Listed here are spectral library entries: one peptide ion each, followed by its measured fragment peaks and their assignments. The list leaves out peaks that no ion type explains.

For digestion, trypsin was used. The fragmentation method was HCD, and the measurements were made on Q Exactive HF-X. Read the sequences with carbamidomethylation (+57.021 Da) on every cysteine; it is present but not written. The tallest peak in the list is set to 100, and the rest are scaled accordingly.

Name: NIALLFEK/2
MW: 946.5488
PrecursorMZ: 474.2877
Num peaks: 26
120.083 8 Imm-F
129.104 7 y1-H2O
130.088 3 y1-NH3
147.115 10 y1
157.136 4 int(IA-CO)
185.131 8 int(IA)
199.183 2 int(LL-CO)
200.142 100 a2
211.111 2 b2-NH3
227.179 2 int(LL)
228.137 18 b2
233.168 3 int(LF-CO)
258.149 5 y2-H2O
261.164 4 int(LF)
276.159 10 y2
277.121 4 int(FE)
282.150 1 b3-NH3
298.216 13 int(IAL)
299.175 6 b3
390.210 2 int(LFE)
423.229 22 y3
445.285 3 int(ALLF)
465.775 2 p-NH3^2
536.315 15 y4
649.401 13 y5
720.438 60 y6
Estimated probability: 99%

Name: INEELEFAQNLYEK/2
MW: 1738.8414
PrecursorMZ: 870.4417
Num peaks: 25
120.082 27 Imm-F
129.104 21 y1-H2O
130.088 19 y1-NH3
147.115 34 y1
211.110 20 b2-NH3
228.137 88 b2
276.159 18 y2
340.155 21 b3-NH3
357.180 55 b3
372.183 19 int(EEL)
373.140 52 int(NEE)
439.224 52 y3
469.198 28 b4-NH3
486.225 66 b4
552.312 19 y4
666.356 33 y5
794.413 34 y6
865.452 76 y7
1012.522 96 y8
1141.565 100 y9
1236.630 22 y10-H2O
1237.626 60 y10-NH3
1254.653 58 y10
1383.695 30 y11
1512.734 26 y12
Estimated probability: 99%

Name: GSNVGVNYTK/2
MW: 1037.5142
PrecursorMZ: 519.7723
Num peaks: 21
117.068 7 a2
129.104 35 y1-H2O
130.088 9 y1-NH3
136.078 8 Imm-Y
145.063 11 b2
147.115 18 y1
230.153 11 y2-H2O
241.097 9 b3-H2O
248.164 16 y2
259.107 31 b3
271.144 15 int(NVG)
330.180 20 a4
358.176 7 b4
411.229 11 y3
510.771 8 p-H2O^2
511.261 5 p-NH3^2
525.270 24 y4
624.343 13 y5
681.366 100 y6
780.436 17 y7
894.480 6 y8
Estimated probability: 99%

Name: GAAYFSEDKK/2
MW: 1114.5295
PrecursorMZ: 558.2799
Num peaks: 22
101.073 29 a2
120.083 6 Imm-F
129.068 28 b2
129.104 45 y1-H2O
130.088 19 y1-NH3
136.078 100 Imm-Y
147.115 38 y1
200.106 33 b3
207.116 23 int(AY-CO)
235.111 8 int(AY)
244.133 9 int(DK)
275.211 18 y2
335.176 13 a4
363.171 6 b4
390.242 5 y3
458.731 11 y7^2
494.249 16 y8^2
519.284 5 y4
606.318 31 y5
753.388 56 y6
916.456 27 y7
987.491 13 y8
Estimated probability: 99%

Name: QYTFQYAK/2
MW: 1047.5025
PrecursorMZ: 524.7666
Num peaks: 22
101.073 36 a1
120.083 88 Imm-F
129.104 92 y1-H2O
130.088 55 y1-NH3
136.078 99 Imm-Y
147.115 100 y1
201.126 18 y2-NH3
264.138 50 a2
274.123 26 b2-H2O
275.105 18 b2-NH3
292.133 17 b2
376.154 26 b3-NH3
381.218 74 y3
491.269 15 y4-H2O
492.252 42 y4-NH3
509.279 47 y4
522.246 14 b4-H2O
650.302 46 b5-H2O
656.350 66 y5
757.399 82 y6
813.364 24 b6-H2O
884.402 13 b7-H2O
Estimated probability: 99%